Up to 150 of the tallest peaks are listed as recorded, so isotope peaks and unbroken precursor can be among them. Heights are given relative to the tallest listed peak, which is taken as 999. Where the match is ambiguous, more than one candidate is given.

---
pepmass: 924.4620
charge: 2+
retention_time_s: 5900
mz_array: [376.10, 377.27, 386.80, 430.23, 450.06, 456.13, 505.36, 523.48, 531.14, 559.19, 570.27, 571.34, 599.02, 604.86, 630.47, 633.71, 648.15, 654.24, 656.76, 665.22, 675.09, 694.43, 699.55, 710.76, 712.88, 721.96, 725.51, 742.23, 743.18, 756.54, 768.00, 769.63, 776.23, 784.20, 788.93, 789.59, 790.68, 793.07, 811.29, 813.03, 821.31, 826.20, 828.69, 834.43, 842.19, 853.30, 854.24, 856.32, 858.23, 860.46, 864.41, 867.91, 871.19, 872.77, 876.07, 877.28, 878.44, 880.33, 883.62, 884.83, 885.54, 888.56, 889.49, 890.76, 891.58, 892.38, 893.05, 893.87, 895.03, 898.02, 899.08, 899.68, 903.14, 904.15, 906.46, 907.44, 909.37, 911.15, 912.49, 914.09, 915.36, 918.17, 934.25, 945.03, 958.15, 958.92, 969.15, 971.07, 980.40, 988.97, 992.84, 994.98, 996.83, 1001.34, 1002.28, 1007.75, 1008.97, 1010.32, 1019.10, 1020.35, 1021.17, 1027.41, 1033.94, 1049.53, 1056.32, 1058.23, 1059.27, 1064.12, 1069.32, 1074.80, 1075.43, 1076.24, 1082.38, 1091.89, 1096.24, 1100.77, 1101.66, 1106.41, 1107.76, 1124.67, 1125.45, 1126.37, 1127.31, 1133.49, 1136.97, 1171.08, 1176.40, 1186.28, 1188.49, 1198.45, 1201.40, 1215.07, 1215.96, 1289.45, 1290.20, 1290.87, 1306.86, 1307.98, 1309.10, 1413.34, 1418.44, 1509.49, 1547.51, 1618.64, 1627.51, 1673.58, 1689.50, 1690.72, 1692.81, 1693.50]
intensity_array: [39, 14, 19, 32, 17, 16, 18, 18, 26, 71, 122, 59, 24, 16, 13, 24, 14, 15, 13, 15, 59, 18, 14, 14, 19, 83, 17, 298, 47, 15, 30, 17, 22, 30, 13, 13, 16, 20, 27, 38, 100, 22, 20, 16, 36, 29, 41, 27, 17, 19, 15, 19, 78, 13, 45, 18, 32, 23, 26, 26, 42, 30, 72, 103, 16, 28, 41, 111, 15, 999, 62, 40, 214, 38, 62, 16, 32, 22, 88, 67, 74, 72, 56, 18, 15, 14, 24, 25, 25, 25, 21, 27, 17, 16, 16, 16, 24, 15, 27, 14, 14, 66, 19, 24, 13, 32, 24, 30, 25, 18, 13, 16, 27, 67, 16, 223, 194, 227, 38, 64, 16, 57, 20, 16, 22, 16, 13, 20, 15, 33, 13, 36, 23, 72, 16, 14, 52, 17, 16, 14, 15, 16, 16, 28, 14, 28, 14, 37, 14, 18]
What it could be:
  (tmt)-AEEYVLGDFC(cam)FLR (99%)
Calculated mass: 1846.9127 Da | Precursor mass error: -1.7 ppm | Matched intensity: 17% | Backbone bonds with an ion: 5 of 12 | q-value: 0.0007 | From protein: FAT atypical cadherin 1 (Fat1, A0A1L1SQU7) | Protein positions: 86-98 | Species: Mus musculus
Annotated peaks:
b2+: 430.23
a3+: 531.14
b3+: 559.19
y5+: 742.23
y5+ iso1: 743.18
b5+: 821.31
precursor-H2O++: 915.36
y8+: 1027.41
b8+: 1106.41
y9+: 1126.37
y9+ iso1: 1127.31
y10+: 1289.45

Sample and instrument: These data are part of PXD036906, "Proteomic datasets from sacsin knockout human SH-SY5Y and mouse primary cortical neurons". The sample was taken from Mus musculus. The proteins had been digested by trypsin. MS/MS fragmentation: CID. Fragment m/z values are accurate only to about 0.5.